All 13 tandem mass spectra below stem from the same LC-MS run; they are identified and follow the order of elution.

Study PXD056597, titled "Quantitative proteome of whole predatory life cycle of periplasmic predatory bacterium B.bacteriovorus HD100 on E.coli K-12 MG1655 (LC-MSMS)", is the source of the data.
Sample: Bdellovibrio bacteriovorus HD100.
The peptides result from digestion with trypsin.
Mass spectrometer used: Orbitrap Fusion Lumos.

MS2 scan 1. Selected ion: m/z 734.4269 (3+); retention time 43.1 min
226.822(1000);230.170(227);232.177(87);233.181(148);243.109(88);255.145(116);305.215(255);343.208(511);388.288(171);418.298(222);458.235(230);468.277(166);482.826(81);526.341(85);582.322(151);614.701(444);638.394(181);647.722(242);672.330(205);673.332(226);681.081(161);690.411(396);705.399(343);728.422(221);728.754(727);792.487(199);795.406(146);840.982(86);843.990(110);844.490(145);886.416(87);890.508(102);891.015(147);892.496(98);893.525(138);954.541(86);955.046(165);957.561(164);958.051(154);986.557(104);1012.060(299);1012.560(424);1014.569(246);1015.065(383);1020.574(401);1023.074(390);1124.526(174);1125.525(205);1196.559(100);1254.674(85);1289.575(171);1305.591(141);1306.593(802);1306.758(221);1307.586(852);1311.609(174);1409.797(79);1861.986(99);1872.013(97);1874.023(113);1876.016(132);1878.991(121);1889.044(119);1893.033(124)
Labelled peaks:
m/z 792.487: y_4
m/z 892.496: y_10++
m/z 418.298: b_1 +[+304.2071]-L
m/z 482.826: b_3++ +K[+304.2071]N
m/z 526.341: b_4++ +S
m/z 1409.797: b_7 +NED
m/z 705.399: b_7++
m/z 243.109: y_2-H2O
m/z 728.422: precursor-H2O+++
m/z 728.754: precursor-NH3+++
m/z 305.215: cleaved tag
Peptide call: [+304.2071]-LK[+304.2071]NSNEDK[+304.2071]VQN (confidence 90%)
Neutral mass: 2200.259 Da

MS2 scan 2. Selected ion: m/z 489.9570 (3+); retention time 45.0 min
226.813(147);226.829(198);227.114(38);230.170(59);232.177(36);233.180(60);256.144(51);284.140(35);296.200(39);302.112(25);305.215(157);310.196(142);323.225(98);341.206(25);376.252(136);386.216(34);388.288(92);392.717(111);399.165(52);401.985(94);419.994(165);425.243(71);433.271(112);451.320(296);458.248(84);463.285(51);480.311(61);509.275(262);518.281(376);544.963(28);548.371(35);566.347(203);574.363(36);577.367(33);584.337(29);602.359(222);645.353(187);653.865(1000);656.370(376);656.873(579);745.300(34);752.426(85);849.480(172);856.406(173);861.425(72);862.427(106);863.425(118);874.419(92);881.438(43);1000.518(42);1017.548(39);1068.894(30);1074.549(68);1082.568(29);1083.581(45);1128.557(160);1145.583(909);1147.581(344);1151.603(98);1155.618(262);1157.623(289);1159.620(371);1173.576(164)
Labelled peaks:
m/z 451.320: y_1 +K[+304.2071]
m/z 566.347: y_2 +D
m/z 752.426: y_3 +W
m/z 849.480: y_4 +P
m/z 425.243: y_4++
m/z 376.252: b_1 +[+304.2071]-A
m/z 463.285: b_2 +S
m/z 310.196: b_3++ +R
m/z 1017.548: b_6 +PWD
m/z 509.275: b_6++
m/z 602.359: b_3-NH3
m/z 1000.518: b_6-NH3
m/z 305.215: cleaved tag
Peptide call: [+304.2071]-ASRPWDK[+304.2071] (confidence 99%)
Neutral mass: 1466.849 Da

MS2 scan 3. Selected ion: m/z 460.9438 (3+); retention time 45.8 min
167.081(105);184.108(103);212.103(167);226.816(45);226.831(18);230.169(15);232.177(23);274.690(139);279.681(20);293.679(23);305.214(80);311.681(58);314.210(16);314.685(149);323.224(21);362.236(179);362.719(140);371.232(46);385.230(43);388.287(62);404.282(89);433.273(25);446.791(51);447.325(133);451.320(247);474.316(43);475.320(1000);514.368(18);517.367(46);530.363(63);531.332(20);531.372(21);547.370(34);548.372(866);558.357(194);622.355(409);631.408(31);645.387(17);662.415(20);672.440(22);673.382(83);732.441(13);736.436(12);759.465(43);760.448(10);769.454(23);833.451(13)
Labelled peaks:
m/z 451.320: y_1 +K[+304.2071]
m/z 548.372: y_2 +P
m/z 274.690: y_2++
m/z 662.415: y_3 +N
m/z 759.465: y_4 +P
m/z 362.236: b_1 +[+304.2071]-G
m/z 475.320: b_2 +L
m/z 622.355: b_3 +M[+15.9949]
m/z 833.451: b_5 +PN
m/z 530.363: y_2-H2O
m/z 645.387: y_3-NH3
m/z 558.357: b_3-CH4SO
m/z 769.454: b_5-CH4SO
m/z 447.325: a_2
m/z 184.108: internal PN-CO
m/z 212.103: internal PN
m/z 305.214: cleaved tag
Peptide call: [+304.2071]-GLM[+15.9949]PNPK[+304.2071] (confidence 99%)
Neutral mass: 1379.810 Da

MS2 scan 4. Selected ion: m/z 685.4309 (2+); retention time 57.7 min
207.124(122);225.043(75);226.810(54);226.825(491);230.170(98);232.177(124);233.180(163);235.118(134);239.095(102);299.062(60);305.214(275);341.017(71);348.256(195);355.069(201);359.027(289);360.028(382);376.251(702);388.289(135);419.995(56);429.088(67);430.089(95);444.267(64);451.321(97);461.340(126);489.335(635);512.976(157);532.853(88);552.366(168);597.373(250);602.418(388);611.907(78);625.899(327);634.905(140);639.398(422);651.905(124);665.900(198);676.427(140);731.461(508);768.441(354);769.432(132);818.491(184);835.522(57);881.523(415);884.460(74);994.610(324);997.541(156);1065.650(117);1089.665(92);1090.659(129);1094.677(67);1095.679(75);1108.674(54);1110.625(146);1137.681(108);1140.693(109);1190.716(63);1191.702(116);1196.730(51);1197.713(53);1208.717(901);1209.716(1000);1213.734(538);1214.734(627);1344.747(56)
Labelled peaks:
m/z 552.366: y_2 +K[+304.2071]T
m/z 639.398: y_3 +S
m/z 768.441: y_4 +E
m/z 881.523: y_5 +L
m/z 994.610: y_6 +I
m/z 376.251: b_1 +[+304.2071]-A
m/z 489.335: b_2 +I
m/z 602.418: b_3 +L
m/z 731.461: b_4 +E
m/z 818.491: b_5 +S
m/z 625.899: b_6++ +K[+304.2071]
m/z 348.256: a_1
m/z 461.340: a_2
m/z 676.427: precursor-H2O++
m/z 305.214: cleaved tag
Peptide call: [+304.2071]-AILESK[+304.2071]T (confidence 99%)
Neutral mass: 1368.847 Da

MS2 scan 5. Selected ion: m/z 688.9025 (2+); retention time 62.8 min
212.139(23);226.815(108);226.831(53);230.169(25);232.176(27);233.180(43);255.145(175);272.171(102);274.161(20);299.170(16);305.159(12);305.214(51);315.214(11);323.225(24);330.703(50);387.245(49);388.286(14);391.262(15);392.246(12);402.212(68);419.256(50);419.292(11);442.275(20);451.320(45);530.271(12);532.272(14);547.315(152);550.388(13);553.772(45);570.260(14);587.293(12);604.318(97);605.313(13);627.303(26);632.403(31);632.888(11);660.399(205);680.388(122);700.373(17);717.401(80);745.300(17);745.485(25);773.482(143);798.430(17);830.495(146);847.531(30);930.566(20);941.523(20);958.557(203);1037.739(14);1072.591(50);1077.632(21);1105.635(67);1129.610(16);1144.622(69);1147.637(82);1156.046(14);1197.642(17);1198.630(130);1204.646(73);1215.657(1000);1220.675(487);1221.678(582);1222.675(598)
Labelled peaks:
m/z 272.171: y_2 +PR
m/z 604.318: y_5 +GQF
m/z 717.401: y_6 +I
m/z 419.256: b_1 +[+304.2071]-N
m/z 547.315: b_2 +Q
m/z 660.399: b_3 +L
m/z 773.482: b_4 +I
m/z 830.495: b_5 +G
m/z 958.557: b_6 +Q
m/z 1105.635: b_7 +F
m/z 255.145: y_2-NH3
m/z 402.212: y_3-NH3
m/z 530.271: y_4-NH3
m/z 587.293: y_5-NH3
m/z 700.373: y_6-NH3
m/z 391.262: a_1
m/z 632.403: a_3
m/z 745.485: a_4
m/z 930.566: a_6
m/z 1077.632: a_7
m/z 680.388: precursor-NH3++
m/z 299.170: internal IGQ
m/z 305.214: cleaved tag
Peptide call: [+304.2071]-NQLIGQFPR (confidence 99%)
Neutral mass: 1375.790 Da

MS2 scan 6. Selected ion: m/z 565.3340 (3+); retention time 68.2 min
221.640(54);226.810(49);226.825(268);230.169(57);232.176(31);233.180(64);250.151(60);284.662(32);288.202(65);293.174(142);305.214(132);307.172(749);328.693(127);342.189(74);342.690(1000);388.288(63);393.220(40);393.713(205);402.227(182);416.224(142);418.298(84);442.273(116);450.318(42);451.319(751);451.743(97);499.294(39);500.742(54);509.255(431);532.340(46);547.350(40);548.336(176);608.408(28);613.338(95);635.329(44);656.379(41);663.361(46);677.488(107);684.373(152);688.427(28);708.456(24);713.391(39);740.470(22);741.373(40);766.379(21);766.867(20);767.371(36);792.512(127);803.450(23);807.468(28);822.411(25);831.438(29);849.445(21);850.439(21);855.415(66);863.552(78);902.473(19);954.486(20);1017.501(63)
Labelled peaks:
m/z 451.319: y_1 +K[+304.2071]
m/z 677.488: y_3 +LI
m/z 792.512: y_4 +D
m/z 863.552: y_5 +A
m/z 442.273: b_1 +[+304.2071]-H
m/z 221.640: b_1++
m/z 499.294: b_2 +G
m/z 250.151: b_2++
m/z 613.338: b_3 +N
m/z 307.172: b_3++
m/z 684.373: b_4 +A
m/z 342.690: b_4++
m/z 831.438: b_5 +F
m/z 416.224: b_5++
m/z 902.473: b_6 +A
m/z 451.743: b_6++
m/z 1017.501: b_7 +D
m/z 509.255: b_7++
m/z 500.742: b_7-NH3++
m/z 656.379: a_4
m/z 803.450: a_5
m/z 305.214: cleaved tag
Peptide call: [+304.2071]-HGNAFADLIK[+304.2071] (confidence 99%)
Neutral mass: 1692.980 Da

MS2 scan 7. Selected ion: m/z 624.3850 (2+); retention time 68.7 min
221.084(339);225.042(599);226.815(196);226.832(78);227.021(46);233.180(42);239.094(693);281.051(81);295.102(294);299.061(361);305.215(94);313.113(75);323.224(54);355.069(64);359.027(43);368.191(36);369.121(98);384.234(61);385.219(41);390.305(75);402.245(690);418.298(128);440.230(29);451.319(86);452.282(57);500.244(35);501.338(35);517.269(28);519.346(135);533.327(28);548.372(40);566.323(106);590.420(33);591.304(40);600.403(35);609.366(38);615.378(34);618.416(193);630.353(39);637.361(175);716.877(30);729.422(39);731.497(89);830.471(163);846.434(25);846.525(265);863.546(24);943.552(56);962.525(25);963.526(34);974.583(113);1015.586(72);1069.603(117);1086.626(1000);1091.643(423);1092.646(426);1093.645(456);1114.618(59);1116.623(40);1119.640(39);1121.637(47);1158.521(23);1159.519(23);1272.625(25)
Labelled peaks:
m/z 402.245: y_3 +QVR
m/z 517.269: y_4 +D
m/z 630.353: y_5 +L
m/z 729.422: y_6 +V
m/z 830.471: y_7 +T
m/z 418.298: b_1 +[+304.2071]-L
m/z 519.346: b_2 +T
m/z 618.416: b_3 +V
m/z 731.497: b_4 +L
m/z 846.525: b_5 +D
m/z 974.583: b_6 +Q
m/z 384.234: y_3-H2O
m/z 385.219: y_3-NH3
m/z 500.244: y_4-NH3
m/z 501.338: b_2-H2O
m/z 600.403: b_3-H2O
m/z 390.305: a_1
m/z 590.420: a_3
m/z 615.378: precursor-H2O++
m/z 305.215: cleaved tag
Peptide call: [+304.2071]-LTVLDQVR (confidence 99%)
Neutral mass: 1246.755 Da

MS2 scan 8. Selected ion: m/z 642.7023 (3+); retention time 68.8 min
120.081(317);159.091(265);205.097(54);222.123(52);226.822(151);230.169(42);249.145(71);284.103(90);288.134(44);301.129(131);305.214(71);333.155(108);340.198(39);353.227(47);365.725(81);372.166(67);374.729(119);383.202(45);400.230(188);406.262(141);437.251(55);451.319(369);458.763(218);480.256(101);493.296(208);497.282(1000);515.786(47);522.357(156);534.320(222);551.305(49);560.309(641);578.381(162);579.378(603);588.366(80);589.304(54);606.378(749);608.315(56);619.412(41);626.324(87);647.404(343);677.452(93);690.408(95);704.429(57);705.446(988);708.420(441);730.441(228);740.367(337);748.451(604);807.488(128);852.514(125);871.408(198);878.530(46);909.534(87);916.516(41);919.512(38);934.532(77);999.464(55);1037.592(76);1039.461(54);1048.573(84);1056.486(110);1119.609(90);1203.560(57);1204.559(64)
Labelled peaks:
m/z 451.319: y_1 +K[+304.2071]
m/z 522.357: y_2 +A
m/z 579.378: y_3 +G
m/z 708.420: y_4 +E
m/z 807.488: y_5 +V
m/z 878.530: y_6 +A
m/z 406.262: b_1 +[+304.2071]-T
m/z 534.320: b_2 +Q
m/z 647.404: b_3 +L
m/z 748.451: b_4 +T
m/z 934.532: b_5 +W
m/z 1048.573: b_6 +N
m/z 1119.609: b_7 +A
m/z 690.408: y_4-H2O
m/z 730.441: b_4-H2O
m/z 916.516: b_5-H2O
m/z 619.412: a_3
m/z 372.166: internal WNA
m/z 159.091: W immonium
m/z 305.214: cleaved tag
Peptide call: [+304.2071]-TQLTWNAVEGAK[+304.2071] (confidence 99%)
Neutral mass: 1925.085 Da

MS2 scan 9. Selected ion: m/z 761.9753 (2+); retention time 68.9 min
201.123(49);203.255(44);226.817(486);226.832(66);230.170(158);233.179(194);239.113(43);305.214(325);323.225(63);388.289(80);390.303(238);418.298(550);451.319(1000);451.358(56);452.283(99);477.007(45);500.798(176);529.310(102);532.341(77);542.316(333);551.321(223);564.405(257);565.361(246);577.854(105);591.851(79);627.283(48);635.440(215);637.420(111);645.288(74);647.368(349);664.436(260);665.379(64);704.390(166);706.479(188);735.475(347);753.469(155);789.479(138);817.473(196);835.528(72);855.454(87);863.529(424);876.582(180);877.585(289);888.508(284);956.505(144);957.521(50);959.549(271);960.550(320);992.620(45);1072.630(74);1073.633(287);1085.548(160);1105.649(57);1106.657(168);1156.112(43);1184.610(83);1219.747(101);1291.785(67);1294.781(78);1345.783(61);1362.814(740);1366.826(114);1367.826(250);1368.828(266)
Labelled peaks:
m/z 451.319: y_1 +K[+304.2071]
m/z 564.405: y_2 +I
m/z 635.440: y_3 +A
m/z 706.479: y_4 +A
m/z 876.582: y_6 +GL
m/z 1105.649: y_8 +ND
m/z 418.298: b_1 +[+304.2071]-I
m/z 532.341: b_2 +N
m/z 647.368: b_3 +D
m/z 704.390: b_4 +G
m/z 817.473: b_5 +L
m/z 888.508: b_6 +A
m/z 959.549: b_7 +A
m/z 1072.630: b_8 +I
m/z 390.303: a_1
m/z 789.479: a_5
m/z 753.469: precursor-NH3++
m/z 305.214: cleaved tag
m/z 960.550: b_7 13C
Peptide call: [+304.2071]-INDGLAAIK[+304.2071] (confidence 99%)
Neutral mass: 1521.936 Da

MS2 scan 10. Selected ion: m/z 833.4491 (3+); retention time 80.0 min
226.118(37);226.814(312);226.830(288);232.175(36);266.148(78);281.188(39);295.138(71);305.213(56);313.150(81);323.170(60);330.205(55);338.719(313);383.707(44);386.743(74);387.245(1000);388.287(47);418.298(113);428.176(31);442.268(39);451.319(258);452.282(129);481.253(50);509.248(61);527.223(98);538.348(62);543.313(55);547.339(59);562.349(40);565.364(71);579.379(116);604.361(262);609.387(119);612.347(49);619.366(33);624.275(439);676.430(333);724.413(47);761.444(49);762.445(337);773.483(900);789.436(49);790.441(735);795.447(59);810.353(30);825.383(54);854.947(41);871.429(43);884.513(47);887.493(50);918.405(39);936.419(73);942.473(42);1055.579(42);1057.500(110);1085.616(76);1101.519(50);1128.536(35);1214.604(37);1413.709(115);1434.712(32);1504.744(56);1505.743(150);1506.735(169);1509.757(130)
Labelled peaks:
m/z 451.319: y_1 +K[+304.2071]
m/z 579.379: y_2 +Q
m/z 676.430: y_3 +P
m/z 338.719: y_3++
m/z 773.483: y_4 +P
m/z 387.245: y_4++
m/z 1085.616: y_7 +PSQ
m/z 543.313: y_7++
m/z 854.947: y_13++
m/z 418.298: b_1 +[+304.2071]-I
m/z 547.339: b_2 +E
m/z 604.361: b_3 +G
m/z 790.441: b_4 +W
m/z 887.493: b_5 +P
m/z 1055.579: b_7 +PA
m/z 1413.709: b_10 +GWD
m/z 562.349: y_2-NH3
m/z 330.205: y_3-NH3++
m/z 884.513: y_5-NH3
m/z 762.445: a_4
m/z 226.118: internal QP
m/z 266.148: internal PPA
m/z 295.138: internal PSQ-H2O
m/z 313.150: internal PSQ
m/z 323.170: internal QPP
m/z 428.176: internal DPSQ
m/z 509.248: internal PPAGW
m/z 527.223: internal PAGWD
m/z 624.275: internal PPAGWD
m/z 305.213: cleaved tag
Peptide call: [+304.2071]-IEGWPPAGWDPSQPPQK[+304.2071] (confidence 99%)
Neutral mass: 2497.325 Da

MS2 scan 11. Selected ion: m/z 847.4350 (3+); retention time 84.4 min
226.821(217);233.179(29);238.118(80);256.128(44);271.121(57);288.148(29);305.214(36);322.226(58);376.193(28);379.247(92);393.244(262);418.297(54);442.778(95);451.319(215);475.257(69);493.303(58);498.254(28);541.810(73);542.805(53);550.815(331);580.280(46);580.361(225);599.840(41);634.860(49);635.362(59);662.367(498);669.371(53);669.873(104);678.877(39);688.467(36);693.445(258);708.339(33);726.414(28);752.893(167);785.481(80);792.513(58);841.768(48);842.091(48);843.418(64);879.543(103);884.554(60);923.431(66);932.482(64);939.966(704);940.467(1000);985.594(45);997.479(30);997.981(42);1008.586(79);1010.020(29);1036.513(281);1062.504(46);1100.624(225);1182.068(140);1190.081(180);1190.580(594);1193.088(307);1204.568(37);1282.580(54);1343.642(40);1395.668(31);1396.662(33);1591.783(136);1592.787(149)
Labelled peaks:
m/z 376.193: y_4
m/z 580.280: y_6 +GF
m/z 708.339: y_7 +Q
m/z 923.431: y_9 +SQ
m/z 1036.513: y_10 +L
m/z 1282.580: y_12 +MD
m/z 1395.668: y_13 +L
m/z 1591.783: y_15 +PV
m/z 939.966: y_17++ +MR
m/z 997.479: y_18++ +D
m/z 418.297: b_1 +[+304.2071]-I
m/z 662.367: b_3 +ED
m/z 475.257: b_5++ +MR
m/z 752.893: b_10++
m/z 932.482: b_5-NH3
m/z 305.214: cleaved tag
m/z 940.467: y_17++ 13C
m/z 997.981: y_18++ 13C
m/z 1396.662: y_13 13C
m/z 1592.787: y_15 13C
Peptide call: [+304.2071]-IEDMRPVLMDLSQQGFSGGR (confidence 99%)
Neutral mass: 2539.283 Da

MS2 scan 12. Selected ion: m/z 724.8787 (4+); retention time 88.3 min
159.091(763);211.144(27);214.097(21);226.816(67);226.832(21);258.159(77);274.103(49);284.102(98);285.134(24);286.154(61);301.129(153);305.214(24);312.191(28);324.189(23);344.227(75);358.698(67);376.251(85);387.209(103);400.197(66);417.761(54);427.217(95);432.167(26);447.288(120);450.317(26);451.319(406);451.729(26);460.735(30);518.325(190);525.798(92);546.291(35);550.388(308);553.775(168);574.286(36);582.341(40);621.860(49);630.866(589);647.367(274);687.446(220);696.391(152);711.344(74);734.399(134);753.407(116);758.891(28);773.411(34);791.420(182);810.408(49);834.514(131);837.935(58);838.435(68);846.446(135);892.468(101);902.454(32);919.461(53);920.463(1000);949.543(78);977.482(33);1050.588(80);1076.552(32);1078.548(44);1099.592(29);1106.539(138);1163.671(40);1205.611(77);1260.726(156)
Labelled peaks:
m/z 451.319: y_1 +K[+304.2071]
m/z 550.388: y_2 +V
m/z 687.446: y_3 +H
m/z 344.227: y_3++
m/z 834.514: y_4 +F
m/z 417.761: y_4++
m/z 949.543: y_5 +D
m/z 1050.588: y_6 +T
m/z 525.798: y_6++
m/z 1163.671: y_7 +L
m/z 582.341: y_7++
m/z 1260.726: y_8 +P
m/z 630.866: y_8++
m/z 696.391: y_9++ +M
m/z 753.407: y_10++ +N
m/z 846.446: y_11++ +W
m/z 376.251: b_1 +[+304.2071]-A
m/z 447.288: b_2 +A
m/z 518.325: b_3 +A
m/z 647.367: b_4 +E
m/z 734.399: b_5 +S
m/z 791.420: b_6 +G
m/z 920.463: b_7 +E
m/z 1106.539: b_8 +W
m/z 1205.611: b_9 +V
m/z 621.860: y_8-H2O++
m/z 837.935: y_11-NH3++
m/z 773.411: b_6-H2O
m/z 902.454: b_7-H2O
m/z 892.468: a_7
m/z 1078.548: a_8
m/z 211.144: internal PL
m/z 258.159: internal WV-CO
m/z 274.103: internal ESG
m/z 285.134: internal FH
m/z 286.154: internal WV
m/z 301.129: internal WN
m/z 312.191: internal PLT
m/z 400.197: internal VWN
m/z 427.217: internal PLTD
m/z 432.167: internal WNM
m/z 574.286: internal PLTDF
m/z 711.344: internal PLTDFH
m/z 159.091: W immonium
m/z 305.214: cleaved tag
m/z 838.435: y_11-NH3++ 13C
Peptide call: [+304.2071]-AAAESGEWVWNMPLTDFHVK[+304.2071] (confidence 99%)
Neutral mass: 2895.486 Da

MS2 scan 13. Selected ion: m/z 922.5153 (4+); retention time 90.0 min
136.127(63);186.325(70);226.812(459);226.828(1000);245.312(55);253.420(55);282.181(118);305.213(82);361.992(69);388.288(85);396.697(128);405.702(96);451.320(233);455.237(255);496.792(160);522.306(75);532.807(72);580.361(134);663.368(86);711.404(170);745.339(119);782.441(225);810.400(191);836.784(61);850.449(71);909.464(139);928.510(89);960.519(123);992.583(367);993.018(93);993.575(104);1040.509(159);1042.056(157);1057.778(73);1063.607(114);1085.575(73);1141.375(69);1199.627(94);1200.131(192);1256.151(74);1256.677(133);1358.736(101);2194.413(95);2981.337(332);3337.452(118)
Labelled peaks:
m/z 451.320: y_1 +K[+304.2071]
m/z 580.361: y_2 +E
m/z 711.404: y_3 +M
m/z 782.441: y_4 +A
m/z 992.583: y_6 +PI
m/z 496.792: y_6++
m/z 1063.607: y_7 +A
m/z 663.368: b_4
m/z 810.400: b_5 +M[+15.9949]
m/z 909.464: b_6 +V
m/z 1040.509: b_7 +M
m/z 1042.056: b_14++
m/z 1085.575: b_15++ +S
m/z 1199.627: b_17++ +VE
m/z 282.181: internal IAP
m/z 305.213: cleaved tag
m/z 1200.131: b_17++ 13C
Peptide call: [+304.2071]-AGTEM[+15.9949]VMPGDK[+304.2071]IEVSVELIAPIAMEK[+304.2071] (confidence 99%)
Neutral mass: 3686.032 Da